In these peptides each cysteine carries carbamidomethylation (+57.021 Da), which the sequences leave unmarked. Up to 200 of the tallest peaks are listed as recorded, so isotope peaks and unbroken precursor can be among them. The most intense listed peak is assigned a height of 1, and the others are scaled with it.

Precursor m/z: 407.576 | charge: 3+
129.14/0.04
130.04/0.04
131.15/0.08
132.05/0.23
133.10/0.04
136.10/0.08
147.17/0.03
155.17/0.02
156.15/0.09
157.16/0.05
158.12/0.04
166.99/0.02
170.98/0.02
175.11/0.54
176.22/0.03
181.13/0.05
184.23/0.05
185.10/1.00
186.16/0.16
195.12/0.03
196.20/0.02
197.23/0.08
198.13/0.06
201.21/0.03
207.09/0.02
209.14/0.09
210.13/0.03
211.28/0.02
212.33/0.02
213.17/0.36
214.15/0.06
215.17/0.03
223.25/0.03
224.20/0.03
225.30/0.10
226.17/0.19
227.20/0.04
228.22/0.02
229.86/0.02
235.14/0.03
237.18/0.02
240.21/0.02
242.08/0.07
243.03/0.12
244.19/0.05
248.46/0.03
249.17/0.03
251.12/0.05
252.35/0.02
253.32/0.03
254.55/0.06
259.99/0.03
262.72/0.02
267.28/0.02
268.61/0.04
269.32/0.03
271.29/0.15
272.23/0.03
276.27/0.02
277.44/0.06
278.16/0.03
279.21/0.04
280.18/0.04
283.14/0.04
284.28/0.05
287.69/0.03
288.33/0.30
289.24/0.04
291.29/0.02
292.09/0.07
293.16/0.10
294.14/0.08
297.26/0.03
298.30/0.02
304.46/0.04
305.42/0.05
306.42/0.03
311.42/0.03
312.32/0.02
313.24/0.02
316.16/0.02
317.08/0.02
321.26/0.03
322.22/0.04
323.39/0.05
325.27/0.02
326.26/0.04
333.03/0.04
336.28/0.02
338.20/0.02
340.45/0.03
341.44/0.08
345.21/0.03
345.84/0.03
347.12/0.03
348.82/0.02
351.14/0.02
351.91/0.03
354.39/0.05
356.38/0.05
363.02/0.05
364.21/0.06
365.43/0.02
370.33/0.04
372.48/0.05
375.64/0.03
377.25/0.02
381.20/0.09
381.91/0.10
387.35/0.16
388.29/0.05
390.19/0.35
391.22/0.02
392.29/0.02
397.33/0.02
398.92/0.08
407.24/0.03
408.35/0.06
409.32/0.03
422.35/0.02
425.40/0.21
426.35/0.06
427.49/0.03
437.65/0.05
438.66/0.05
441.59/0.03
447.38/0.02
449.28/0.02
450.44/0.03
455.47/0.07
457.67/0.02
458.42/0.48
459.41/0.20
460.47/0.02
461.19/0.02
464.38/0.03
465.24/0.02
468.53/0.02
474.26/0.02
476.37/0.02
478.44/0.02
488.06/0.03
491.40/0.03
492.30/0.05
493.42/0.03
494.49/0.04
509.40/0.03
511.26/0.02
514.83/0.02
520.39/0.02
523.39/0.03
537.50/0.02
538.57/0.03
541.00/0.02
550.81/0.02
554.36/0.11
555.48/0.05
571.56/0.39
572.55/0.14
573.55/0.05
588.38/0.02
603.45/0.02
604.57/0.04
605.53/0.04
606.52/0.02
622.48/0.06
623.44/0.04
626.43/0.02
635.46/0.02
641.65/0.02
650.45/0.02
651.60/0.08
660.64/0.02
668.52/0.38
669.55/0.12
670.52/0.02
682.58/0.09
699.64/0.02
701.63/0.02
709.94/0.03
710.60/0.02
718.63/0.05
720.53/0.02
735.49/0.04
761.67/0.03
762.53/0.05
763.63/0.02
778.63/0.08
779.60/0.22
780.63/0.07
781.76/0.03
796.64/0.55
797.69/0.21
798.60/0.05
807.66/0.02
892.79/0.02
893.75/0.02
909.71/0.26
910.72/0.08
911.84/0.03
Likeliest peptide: VLVIQNEHIR
Confidence in the match: secure, 99%
Modified residues: none | Chemical formula: C54H93N17O15 | Backbone bonds with an ion: 5 of 9 | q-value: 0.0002 | Neutral mass: 1219.706 Da | Residues whose order the peaks leave open: V1-V3, I4-Q5, E7-H8
Ions assigned: y1 175.11, a2 185.10, b2 or y3^2+ 213.17, y2-17 271.29, y2 288.33, y3 or b4 425.40, b8-18^2+ 458.42, y4 554.36, y4 13C 555.48, y5 668.52, y5 13C 669.55, b7-18 or y6-18 778.63, y6-17 or b7-17 779.60, b7 or y6 796.64, y7 909.71, y7 13C 910.72

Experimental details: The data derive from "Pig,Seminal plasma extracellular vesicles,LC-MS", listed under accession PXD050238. The sample was obtained from Sus scrofa domesticus. Recorded for this sample: strain: Yorkshire; material: seminal plasma extracellular vesicles; extract: ultracentrifugation-isolated vesicles, urea lysis, FASP trypsin digest. The proteins had been digested by trypsin. Tandem mass spectra were obtained on Orbitrap Fusion by means of HCD fragmentation. The fragment scans are low resolution (about ±0.5 m/z).